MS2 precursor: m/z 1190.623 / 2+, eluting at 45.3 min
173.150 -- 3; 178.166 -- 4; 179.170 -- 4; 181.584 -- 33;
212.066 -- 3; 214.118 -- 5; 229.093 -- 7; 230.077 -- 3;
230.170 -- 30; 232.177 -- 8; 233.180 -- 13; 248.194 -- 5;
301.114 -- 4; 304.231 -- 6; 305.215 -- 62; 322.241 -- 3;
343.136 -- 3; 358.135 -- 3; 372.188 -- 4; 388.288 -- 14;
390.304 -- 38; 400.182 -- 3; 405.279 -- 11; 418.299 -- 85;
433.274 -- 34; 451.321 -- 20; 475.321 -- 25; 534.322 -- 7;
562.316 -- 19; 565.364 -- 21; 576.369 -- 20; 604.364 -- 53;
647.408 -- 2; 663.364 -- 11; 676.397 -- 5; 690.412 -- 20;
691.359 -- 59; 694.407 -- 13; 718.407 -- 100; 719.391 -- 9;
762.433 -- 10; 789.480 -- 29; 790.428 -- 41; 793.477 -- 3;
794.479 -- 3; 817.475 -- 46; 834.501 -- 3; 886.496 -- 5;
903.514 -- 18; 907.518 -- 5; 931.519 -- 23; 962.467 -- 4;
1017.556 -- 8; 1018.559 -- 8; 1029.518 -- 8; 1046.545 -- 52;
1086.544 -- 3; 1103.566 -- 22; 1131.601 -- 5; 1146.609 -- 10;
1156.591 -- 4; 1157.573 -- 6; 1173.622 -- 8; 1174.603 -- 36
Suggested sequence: (tmtpro)-QEEVINNNNNNVENK(tmtpro)
Reliability: firm
Modifications: a TMTpro tag on the N-terminus and a TMTpro tag on K15
Molecular formula: C86[13C]14H164N26[15N]4O36
Matched intensity: 32%
Source protein: Rhoptry associated adhesin (PF3D7_1012200, Q8IJS3)
Protein's organism: Plasmodium falciparum
Measured neutral mass: 2379.231 Da
Order not fixed by the main ion series: none
Annotated peaks: 305.215 (cleaved tag) | 343.136 (internal NNN) | 405.279 (a1) | 433.274 (b1) | 451.321 (y1) | 534.322 (a2) | 562.316 (b2) | 565.364 (y2) | 663.364 (a3) | 676.397 (y3-H2O) | 691.359 (b3) | 694.407 (y3) | 762.433 (a4) | 790.428 (b4) | 793.477 (y4) | 794.479 (y4 M+1) | 903.514 (b5) | 907.518 (y5) | 1017.556 (b6) | 1018.559 (b6 M+1) | 1131.601 (b7)

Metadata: Sample species: Plasmodium falciparum 3D7. The sample: strain: 3D7; material: schizonts; treatment: compound 2 for 2 h then washout for 15 min; extract: phosphopeptides (SMOAC TiO2 and Fe-NTA), high pH reversed-phase fraction; tmt mix: PKG-GFP control, pkg T695A and pkg T695E lines (rapamycin treated), 3 biological x 2 technical replicates; fraction: 4. Digested with trypsin. Which instrument and fragmentation? Orbitrap Eclipse and HCD.